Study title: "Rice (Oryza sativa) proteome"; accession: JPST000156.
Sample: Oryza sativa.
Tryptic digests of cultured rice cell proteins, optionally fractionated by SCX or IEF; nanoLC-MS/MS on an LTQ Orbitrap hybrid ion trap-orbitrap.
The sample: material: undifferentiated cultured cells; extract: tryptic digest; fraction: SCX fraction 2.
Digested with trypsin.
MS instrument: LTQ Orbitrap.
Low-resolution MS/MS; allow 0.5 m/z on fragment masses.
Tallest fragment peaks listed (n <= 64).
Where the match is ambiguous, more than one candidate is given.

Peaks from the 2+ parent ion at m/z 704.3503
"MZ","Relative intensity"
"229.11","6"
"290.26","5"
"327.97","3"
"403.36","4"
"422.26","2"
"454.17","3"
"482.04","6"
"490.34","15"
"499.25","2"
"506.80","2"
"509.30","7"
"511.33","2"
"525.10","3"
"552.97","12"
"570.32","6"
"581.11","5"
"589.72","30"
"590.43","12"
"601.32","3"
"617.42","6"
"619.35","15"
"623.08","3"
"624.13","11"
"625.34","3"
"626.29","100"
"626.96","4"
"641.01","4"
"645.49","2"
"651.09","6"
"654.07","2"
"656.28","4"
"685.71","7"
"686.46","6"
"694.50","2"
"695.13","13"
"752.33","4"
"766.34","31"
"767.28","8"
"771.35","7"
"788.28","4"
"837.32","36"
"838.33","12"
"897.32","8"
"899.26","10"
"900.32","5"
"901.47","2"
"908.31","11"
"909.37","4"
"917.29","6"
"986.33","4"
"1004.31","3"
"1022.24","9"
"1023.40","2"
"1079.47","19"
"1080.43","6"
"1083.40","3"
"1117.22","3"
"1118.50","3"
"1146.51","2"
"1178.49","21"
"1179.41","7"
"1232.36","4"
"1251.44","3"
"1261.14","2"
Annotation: {"422.26": "y3 +C[+57.0215]DK", "509.30": "y4 +S", "656.28": "y5 +F", "897.32": "y7 +QI", "1083.40": "y9 +SV", "1251.44": "y11 +PA", "626.29": "y11++", "511.33": "b6", "899.26": "b9 +QIF", "986.33": "b10 +S", "1146.51": "b11 +C[+57.0215]", "1118.50": "a11", "695.13": "prec-H2O++", "900.32": "b9 isotope"}
Sequence: GVPASVQIFSC[+57.0215]DK
ID confidence: probable
Competing matches: VEVGNAAFESLDR with an M+1 precursor (unlikely)
The evidence is split between these peptides.
Modified residues: carbamidomethylation on C11 | Formula: C61H98N16O20S | Calculated monoisotopic mass: 1406.6864 Da | Precursor error: -0.3 ppm | Bonds covered: 7 of 12 | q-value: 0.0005 | Precursor neutral mass: 1406.686 Da